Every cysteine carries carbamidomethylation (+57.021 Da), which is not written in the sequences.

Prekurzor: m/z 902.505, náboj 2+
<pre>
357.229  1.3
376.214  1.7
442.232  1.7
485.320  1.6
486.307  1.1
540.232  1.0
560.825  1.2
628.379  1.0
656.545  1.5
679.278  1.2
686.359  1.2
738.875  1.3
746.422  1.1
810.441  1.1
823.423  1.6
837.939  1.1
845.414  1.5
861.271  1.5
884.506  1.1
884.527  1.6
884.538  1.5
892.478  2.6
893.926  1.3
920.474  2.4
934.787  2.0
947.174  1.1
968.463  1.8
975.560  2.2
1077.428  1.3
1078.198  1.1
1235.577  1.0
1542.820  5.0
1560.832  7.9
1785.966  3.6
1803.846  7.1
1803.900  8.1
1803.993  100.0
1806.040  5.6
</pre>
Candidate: LAQELEHVGKVDQLPK
Assignment confidence: probable, 90%
Mods: none; Elemental formula: C80H134N22O25; Monoisotopic mass: 1802.9890 Da; Backbone bonds with an ion: 6 of 15; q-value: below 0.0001; From protein: Translation initiation factor IF-3 (infC, A0A3M7LF13); Organism: Chryseobacterium nematophagum; Measured neutral mass: 1802.995 Da; Order taken from the database: L1-A2, L5-E6, H7-V8, G9-L14, P15-K16
Ions assigned: {"prec": 1803.99, "b14": 1560.83, "b14-H2O": 1542.82, "b8": 920.47, "b4": 442.23, "y8": 884.53, "y10²⁺": 560.83, "y13²⁺": 746.42, "y14²⁺": 810.44}

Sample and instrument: Sample origin: Chryseobacterium nematophagum. Sample conditions: material: culture supernatant (secreted proteins); time: overnight culture; extract: TCA precipitation. Protease: trypsin. The mass spectrometer was timsTOF HT.